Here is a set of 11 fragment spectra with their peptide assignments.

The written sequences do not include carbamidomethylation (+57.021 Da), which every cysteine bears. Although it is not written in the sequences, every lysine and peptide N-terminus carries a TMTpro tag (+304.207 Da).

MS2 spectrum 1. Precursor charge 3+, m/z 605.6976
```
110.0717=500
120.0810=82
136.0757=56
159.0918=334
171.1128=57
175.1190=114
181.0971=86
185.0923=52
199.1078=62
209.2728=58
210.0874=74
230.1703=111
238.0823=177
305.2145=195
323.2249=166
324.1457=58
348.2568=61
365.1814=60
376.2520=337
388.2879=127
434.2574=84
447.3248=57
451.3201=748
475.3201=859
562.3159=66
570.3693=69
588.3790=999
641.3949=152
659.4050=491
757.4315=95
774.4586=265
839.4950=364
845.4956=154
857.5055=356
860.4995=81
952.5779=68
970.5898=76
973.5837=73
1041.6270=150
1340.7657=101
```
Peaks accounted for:
ion	m/z
y1	451.3201
y2	588.3790
y3	774.4586
y4	845.4956
y9	1340.7657
b1	376.2520
b2	475.3201
b4	659.4050
b6	857.5055
b7	970.5898
b8	1041.6270
y2-H2O	570.3693
y3-NH3	757.4315
b4-H2O	641.3949
b6-H2O	839.4950
b7-H2O	952.5779
a1	348.2568
a2	447.3248
internal PT-CO	171.1128
internal PT-H2O	181.0971
internal PS	185.0923
internal PT	199.1078
internal WH	324.1457
immonium H	110.0717
immonium W	159.0918
whole tag	305.2145
Possible peptides:
1. AVPSPTIAWHK, very high
Formula: C73[13C]14H137N17[15N]4O20
Theoretical neutral mass: 1814.0700 Da
Cleavages seen: 8 of 10
Protein match: Titin (TTN, A0A9F5I8Y1)
Location: 13704-13714

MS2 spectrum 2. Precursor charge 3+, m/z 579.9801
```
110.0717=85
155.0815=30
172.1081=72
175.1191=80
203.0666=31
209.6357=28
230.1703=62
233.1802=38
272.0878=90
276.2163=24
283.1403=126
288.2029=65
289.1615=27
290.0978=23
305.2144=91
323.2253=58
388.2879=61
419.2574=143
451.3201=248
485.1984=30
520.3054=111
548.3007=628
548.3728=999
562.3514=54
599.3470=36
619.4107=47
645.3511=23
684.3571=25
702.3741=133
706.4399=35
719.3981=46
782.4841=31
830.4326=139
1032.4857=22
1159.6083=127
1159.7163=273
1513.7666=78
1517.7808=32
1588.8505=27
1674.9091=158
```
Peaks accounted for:
ion	m/z
y1	451.3201
y2	548.3728
y3	619.4107
y4	706.4399
b1	419.2574
b2	548.3007
b3	645.3511
b4	702.3741
b5	830.4326
b7	1032.4857
b4-H2O	684.3571
a2	520.3054
internal PG	155.0815
internal SD	203.0666
internal SDS-H2O	272.0878
internal PGQ	283.1403
internal SDS	290.0978
internal PGQSD	485.1984
whole tag	305.2144
Possible peptides:
1. NEPGQSDSAPK, very high
Formula: C61[13C]14H122N16[15N]4O26
Theoretical neutral mass: 1736.9190 Da
Cleavages seen: 9 of 10
Protein match: Secreted frizzled-related protein 3 (FRZB, A0A9F2N6J6)
Location: 306-316

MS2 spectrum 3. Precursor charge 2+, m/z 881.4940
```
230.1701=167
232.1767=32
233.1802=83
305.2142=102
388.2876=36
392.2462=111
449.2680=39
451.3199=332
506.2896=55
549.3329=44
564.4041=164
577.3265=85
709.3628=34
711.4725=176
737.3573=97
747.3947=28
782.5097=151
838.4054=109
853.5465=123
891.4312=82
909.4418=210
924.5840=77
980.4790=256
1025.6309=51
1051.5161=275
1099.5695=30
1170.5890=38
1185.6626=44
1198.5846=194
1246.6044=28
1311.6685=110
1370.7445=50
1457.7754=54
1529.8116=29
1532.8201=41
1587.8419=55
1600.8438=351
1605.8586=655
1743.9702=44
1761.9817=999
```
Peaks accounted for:
ion	m/z
y1	451.3199
y2	564.4041
y3	711.4725
y4	782.5097
y5	853.5465
y6	924.5840
y7	1025.6309
y8	1185.6626
y11	1370.7445
b1	392.2462
b2	449.2680
b3	506.2896
b4	577.3265
b5	737.3573
b6	838.4054
b7	909.4418
b8	980.4790
b9	1051.5161
b10	1198.5846
b11	1311.6685
b7-H2O	891.4312
a4	549.3329
a5	709.3628
a10	1170.5890
precursor	1761.9817
whole tag	305.2142
Possible peptides:
1. SGGACTAAAFLK, very high
Formula: C65[13C]14H130N16[15N]4O22S
Theoretical neutral mass: 1760.9740 Da
Cleavages seen: 11 of 11
Protein match: Cytosol aminopeptidase-like (LOC103054789, A0A9F2WKQ0)
Location: 27-38

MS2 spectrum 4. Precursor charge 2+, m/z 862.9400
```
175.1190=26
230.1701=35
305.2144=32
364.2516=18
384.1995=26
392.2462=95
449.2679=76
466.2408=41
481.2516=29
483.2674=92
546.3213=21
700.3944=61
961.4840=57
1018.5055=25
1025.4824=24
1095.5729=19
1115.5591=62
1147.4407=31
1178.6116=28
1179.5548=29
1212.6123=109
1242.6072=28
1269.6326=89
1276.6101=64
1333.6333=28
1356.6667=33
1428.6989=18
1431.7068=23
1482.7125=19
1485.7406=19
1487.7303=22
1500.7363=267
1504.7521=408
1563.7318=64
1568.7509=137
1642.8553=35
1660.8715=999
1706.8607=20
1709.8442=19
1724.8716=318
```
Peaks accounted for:
ion	m/z
y1	175.1190
y5	483.2674
y11	1025.4824
y13	1179.5548
y14	1276.6101
y15	1333.6333
b1	392.2462
b2	449.2679
b3	546.3213
b5	700.3944
b10	1095.5729
b11	1242.6072
y5-NH3	466.2408
y11-CH4SO	961.4840
y12-CH4SO	1018.5055
y13-CH4SO	1115.5591
y14-CH4SO	1212.6123
y15-CH4SO	1269.6326
b11-CH4SO	1178.6116
a1	364.2516
precursor	1724.8716
whole tag	305.2144
Possible peptides:
1. SGPPGPPGSGM(ox)PPGGR, high
Formula: C67[13C]7H118N20[15N]2O23S
Theoretical neutral mass: 1723.8636 Da
Cleavages seen: 7 of 15
Protein match: Far upstream element-binding protein 2 (KHSRP, A0A9F2N708)
Location: 381-396

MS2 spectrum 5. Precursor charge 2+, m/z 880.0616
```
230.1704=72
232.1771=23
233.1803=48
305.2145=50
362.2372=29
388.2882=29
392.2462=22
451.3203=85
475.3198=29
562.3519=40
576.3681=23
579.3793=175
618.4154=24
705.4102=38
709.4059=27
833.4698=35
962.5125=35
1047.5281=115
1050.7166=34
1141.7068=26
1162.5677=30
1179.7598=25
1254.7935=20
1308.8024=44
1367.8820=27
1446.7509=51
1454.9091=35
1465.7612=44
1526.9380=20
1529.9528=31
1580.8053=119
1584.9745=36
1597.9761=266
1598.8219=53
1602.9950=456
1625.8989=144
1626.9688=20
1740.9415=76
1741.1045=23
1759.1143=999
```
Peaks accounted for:
ion	m/z
y1	451.3203
y3	709.4059
y4	1141.7068
y5	1254.7935
y6	1367.8820
b1	392.2462
b3	618.4154
b4	1050.7166
b5	1179.7598
b6	1308.8024
y2-H2O	562.3519
precursor	1759.1143
whole tag	305.2145
Possible peptides:
1. SLLKEEK, high
Formula: C61[13C]21H142N12[15N]6O22
Theoretical neutral mass: 1758.1073 Da
Cleavages seen: 6 of 6

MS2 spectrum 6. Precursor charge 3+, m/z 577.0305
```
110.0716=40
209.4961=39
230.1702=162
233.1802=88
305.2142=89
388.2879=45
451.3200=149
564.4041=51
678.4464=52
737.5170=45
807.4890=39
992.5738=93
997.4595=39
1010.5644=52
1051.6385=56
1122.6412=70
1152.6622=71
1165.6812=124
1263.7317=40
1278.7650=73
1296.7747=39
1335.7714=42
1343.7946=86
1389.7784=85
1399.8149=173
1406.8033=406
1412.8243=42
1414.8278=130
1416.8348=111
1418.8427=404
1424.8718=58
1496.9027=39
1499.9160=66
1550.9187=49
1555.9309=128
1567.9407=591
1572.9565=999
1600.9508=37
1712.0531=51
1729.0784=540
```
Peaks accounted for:
ion	m/z
y1	451.3200
y2	564.4041
y3	678.4464
y4	807.4890
y6	992.5738
b1	737.5170
b4	1051.6385
b5	1165.6812
b6	1278.7650
precursor	1729.0784
whole tag	305.2142
Possible peptides:
1. KGQENLK, high
Formula: C58[13C]21H136N14[15N]6O21
Theoretical neutral mass: 1728.0716 Da
Cleavages seen: 5 of 6
Protein match: Striatin-3 isoform X1 (STRN3, A0A9F2QC79)
Location: 120-126

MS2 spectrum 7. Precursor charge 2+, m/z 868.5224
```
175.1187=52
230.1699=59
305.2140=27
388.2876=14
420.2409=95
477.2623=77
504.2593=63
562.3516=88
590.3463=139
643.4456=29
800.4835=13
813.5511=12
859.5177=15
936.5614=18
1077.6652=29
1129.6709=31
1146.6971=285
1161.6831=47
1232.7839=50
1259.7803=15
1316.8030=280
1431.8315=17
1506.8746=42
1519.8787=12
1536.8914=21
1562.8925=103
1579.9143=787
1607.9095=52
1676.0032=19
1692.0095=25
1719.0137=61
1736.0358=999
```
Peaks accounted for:
ion	m/z
y1	175.1187
y4	504.2593
y5	936.5614
y7	1146.6971
y8	1259.7803
y9	1316.8030
b1	420.2409
b2	477.2623
b3	590.3463
b5	800.4835
b6	1232.7839
y7-NH3	1129.6709
a3	562.3516
precursor-H2O 2+	859.5177
precursor	1736.0358
internal PLK	643.4456
whole tag	305.2140
Possible peptides:
1. DGIPLKPTMR, very high
Formula: C65[13C]14H136N16[15N]4O20S
Theoretical neutral mass: 1735.0312 Da
Cleavages seen: 6 of 9
Protein match: Titin (TTN, A0A9F5I8Y1)
Location: 25805-25814

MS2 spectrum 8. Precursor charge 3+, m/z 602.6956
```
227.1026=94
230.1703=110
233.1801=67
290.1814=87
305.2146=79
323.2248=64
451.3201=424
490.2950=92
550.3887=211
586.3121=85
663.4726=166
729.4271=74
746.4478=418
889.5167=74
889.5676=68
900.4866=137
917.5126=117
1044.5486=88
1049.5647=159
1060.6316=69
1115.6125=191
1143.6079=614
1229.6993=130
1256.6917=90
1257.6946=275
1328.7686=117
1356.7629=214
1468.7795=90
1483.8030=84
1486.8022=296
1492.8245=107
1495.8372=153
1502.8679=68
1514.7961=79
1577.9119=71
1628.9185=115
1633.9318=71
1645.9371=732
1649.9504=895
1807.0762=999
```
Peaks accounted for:
ion	m/z
y1	451.3201
y2	550.3887
y3	663.4726
y5	889.5676
y7	1060.6316
b4	746.4478
b6	917.5126
b8	1143.6079
b9	1256.6917
b4-NH3	729.4271
b6-NH3	900.4866
a6	889.5167
a8	1115.6125
whole tag	305.2146
Possible peptides:
1. GRLDGNPELVK, very high
Formula: C67[13C]14H138N18[15N]4O23
Theoretical neutral mass: 1805.0656 Da
Cleavages seen: 5 of 10
Protein match: Isocitrate dehydrogenase [NADP] (IDH2, A0A9F2R1W4)
Location: 331-341

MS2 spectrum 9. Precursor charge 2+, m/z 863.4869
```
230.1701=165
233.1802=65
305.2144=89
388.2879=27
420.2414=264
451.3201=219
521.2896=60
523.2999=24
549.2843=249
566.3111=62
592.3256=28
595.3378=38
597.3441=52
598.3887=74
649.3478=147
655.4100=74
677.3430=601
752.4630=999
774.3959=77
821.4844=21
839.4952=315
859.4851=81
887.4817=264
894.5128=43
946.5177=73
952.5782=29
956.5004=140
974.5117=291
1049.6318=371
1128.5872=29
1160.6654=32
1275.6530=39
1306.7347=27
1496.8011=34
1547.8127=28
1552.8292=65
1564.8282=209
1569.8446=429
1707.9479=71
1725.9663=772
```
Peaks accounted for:
ion	m/z
y1	451.3201
y2	598.3887
y3	655.4100
y4	752.4630
y5	839.4952
y6	952.5782
y7	1049.6318
y9	1306.7347
b1	420.2414
b2	549.2843
b3	677.3430
b4	774.3959
b5	887.4817
b6	974.5117
b8	1128.5872
b9	1275.6530
y5-H2O	821.4844
y8-NH3	1160.6654
b6-H2O	956.5004
a2	521.2896
a3	649.3478
a5	859.4851
a6	946.5177
precursor	1725.9663
whole tag	305.2144
Possible peptides:
1. DEQPLSPGFK, very high
Formula: C66[13C]14H126N14[15N]4O23
Theoretical neutral mass: 1724.9594 Da
Cleavages seen: 9 of 9
Protein match: Titin (TTN, A0A9F5I8Y1)
Location: 3254-3263

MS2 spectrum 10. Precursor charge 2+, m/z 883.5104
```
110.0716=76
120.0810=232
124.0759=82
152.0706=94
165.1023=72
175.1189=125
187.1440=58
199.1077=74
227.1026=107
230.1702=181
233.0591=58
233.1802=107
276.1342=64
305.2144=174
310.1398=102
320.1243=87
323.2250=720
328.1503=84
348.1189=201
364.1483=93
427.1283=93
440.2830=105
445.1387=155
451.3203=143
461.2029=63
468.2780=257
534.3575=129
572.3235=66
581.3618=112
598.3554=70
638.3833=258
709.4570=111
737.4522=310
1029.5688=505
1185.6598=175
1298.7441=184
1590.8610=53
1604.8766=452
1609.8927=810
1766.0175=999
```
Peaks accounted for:
ion	m/z
y1	175.1189
y10	1029.5688
y12	1185.6598
y13	1298.7441
b1	468.2780
b2	581.3618
b3	638.3833
b4	737.4522
a1	440.2830
a4	709.4570
precursor	1766.0175
whole tag	305.2144
Possible peptides:
1. YLGVPVLATSASQR, high
Formula: C73[13C]7H133N19[15N]2O23
Theoretical neutral mass: 1765.0059 Da
Cleavages seen: 5 of 13
Protein match: Syntaxin-binding protein 3-like (LOC103059582, A0A9F2R2Z1)
Location: 137-150

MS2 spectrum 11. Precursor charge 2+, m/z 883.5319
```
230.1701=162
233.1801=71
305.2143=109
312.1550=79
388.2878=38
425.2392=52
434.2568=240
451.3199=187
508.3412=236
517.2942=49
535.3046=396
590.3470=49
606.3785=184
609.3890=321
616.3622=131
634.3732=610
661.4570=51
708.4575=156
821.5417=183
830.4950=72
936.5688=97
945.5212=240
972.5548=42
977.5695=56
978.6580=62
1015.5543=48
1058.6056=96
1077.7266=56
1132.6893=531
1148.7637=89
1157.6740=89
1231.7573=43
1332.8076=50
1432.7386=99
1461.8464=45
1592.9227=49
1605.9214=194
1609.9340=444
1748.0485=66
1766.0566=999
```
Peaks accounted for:
ion	m/z
y1	451.3199
y2	508.3412
y3	609.3890
y4	708.4575
y5	821.5417
y6	936.5688
y8	1132.6893
y9	1231.7573
y10	1332.8076
b1	434.2568
b2	535.3046
b3	634.3732
b5	830.4950
b6	945.5212
b7	1058.6056
b8	1157.6740
b2-H2O	517.2942
b3-H2O	616.3622
a3	606.3785
precursor	1766.0566
internal PVD	312.1550
internal PVDI	425.2392
whole tag	305.2143
Possible peptides:
1. ETVPVDIVTGK, very high
Formula: C67[13C]14H138N14[15N]4O24
Theoretical neutral mass: 1765.0482 Da
Cleavages seen: 9 of 10
Protein match: Metalloendopeptidase OMA1, mitochondrial (OMA1, A0A9F2R109)
Location: 511-521

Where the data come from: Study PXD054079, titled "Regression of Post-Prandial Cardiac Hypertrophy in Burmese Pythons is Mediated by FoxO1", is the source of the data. The sample material stems from Python bivittatus. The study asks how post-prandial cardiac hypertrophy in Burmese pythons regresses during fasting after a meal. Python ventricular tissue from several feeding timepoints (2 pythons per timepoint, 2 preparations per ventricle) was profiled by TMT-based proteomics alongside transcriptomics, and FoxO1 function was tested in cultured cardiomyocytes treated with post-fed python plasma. Enzyme used for proteolysis: trypsin. Acquisition instrument: Q Exactive HF-X. The software merged each recognised isotope cluster into one peak at charge 1.